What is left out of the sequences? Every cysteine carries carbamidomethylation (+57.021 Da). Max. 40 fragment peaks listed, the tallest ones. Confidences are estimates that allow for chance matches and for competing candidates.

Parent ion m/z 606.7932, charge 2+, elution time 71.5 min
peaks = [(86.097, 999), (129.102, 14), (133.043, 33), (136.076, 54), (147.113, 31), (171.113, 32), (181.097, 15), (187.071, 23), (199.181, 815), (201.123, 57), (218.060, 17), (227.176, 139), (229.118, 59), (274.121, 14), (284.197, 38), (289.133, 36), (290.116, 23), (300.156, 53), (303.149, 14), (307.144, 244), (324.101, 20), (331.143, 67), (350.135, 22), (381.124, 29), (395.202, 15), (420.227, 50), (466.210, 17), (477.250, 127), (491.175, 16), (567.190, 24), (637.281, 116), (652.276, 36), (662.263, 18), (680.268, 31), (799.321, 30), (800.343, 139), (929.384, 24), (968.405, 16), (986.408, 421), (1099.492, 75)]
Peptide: IIGEYCGLCK (0.99)
Mods: only the fixed ones
Elemental formula: C52H85N13O16S2
Calculated monoisotopic mass: 1211.5679 Da
Precursor mass error: +3.3 ppm
Matched intensity: 92%
Backbone bonds with an ion: 9 of 9
Source protein: Small ribosomal subunit protein eS12 (rps-12, P49196)
Organism: Caenorhabditis elegans
Ion assignments: 147.113 -> y(1), 307.144 -> y(2), 420.227 -> y(3), 477.250 -> y(4), 637.281 -> y(5), 800.343 -> y(6), 929.384 -> y(7), 986.408 -> y(8), 1099.492 -> y(9), 227.176 -> b(2), 284.197 -> b(3), 129.102 -> y(1)-18, 289.133 -> y(2)-18, 290.116 -> y(2)-17, 968.405 -> y(8)-18, 199.181 -> a(2), 171.113 -> internal IG, 187.071 -> internal GE, 218.060 -> internal CG, 274.121 -> internal LC, 300.156 -> internal IGE, 324.101 -> internal YC, 331.143 -> internal CGL, 350.135 -> internal GEY, 381.124 -> internal YCG, 491.175 -> internal CGLC, 86.097 -> L/I immonium, 133.043 -> C(cam) immonium, 136.076 -> Y immonium

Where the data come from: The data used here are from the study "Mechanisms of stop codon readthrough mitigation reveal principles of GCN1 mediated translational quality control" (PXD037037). Organisms in this study: Caenorhabditis elegans and Homo sapiens. The peptides come from proteins digested with trypsin. Which instrument and fragmentation? Q Exactive HF and HCD.